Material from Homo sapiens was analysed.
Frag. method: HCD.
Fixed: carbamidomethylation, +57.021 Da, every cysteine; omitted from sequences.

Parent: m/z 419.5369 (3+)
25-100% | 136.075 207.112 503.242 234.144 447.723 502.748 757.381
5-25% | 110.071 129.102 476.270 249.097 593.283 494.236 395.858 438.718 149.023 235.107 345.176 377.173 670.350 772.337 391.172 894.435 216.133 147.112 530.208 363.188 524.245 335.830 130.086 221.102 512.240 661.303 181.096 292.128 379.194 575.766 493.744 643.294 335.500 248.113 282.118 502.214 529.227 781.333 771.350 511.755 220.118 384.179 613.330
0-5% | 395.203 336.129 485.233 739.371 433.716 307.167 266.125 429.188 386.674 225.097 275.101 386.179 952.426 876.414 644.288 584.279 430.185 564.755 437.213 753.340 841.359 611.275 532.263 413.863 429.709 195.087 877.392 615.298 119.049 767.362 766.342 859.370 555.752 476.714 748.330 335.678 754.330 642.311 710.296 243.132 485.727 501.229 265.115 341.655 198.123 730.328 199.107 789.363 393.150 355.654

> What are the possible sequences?
AYQHSGHLESK - 0.99

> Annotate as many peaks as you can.
imm(H) = 110.071, y1-H2O = 129.102, y1-NH3 = 130.086, imm(Y) = 136.075, y1 = 147.112, internal GH = 195.087, a2 = 207.112, y2-H2O = 216.133, internal HS = 225.097, y2 = 234.144, b2 = 235.107, internal LE = 243.132, internal QH = 266.125, internal HSG = 282.118, internal YQ = 292.128, y5²⁺ = 307.167, y6²⁺ = 335.678, y3-H2O = 345.176, y3 = 363.188, y7²⁺ = 379.194, b7²⁺ = 391.172, internal SGHL = 395.203, y10³⁺ = 395.858, p-NH3³⁺ = 413.863, internal YQH = 429.188, internal GHLE = 437.213, y8-H2O²⁺ = 438.718, y4 = 476.270, y9-H2O²⁺ = 502.748, y9-NH3²⁺ = 503.242, y9²⁺ = 511.755, b9²⁺ = 512.240, b10²⁺ = 555.752, y10-H2O²⁺ = 584.279, y10²⁺ = 593.283, y5 = 613.330, y6 = 670.350, y7-H2O = 739.371, a7 = 753.340, y7 = 757.381, b7 = 781.333, b8-H2O = 876.414, b8-NH3 = 877.392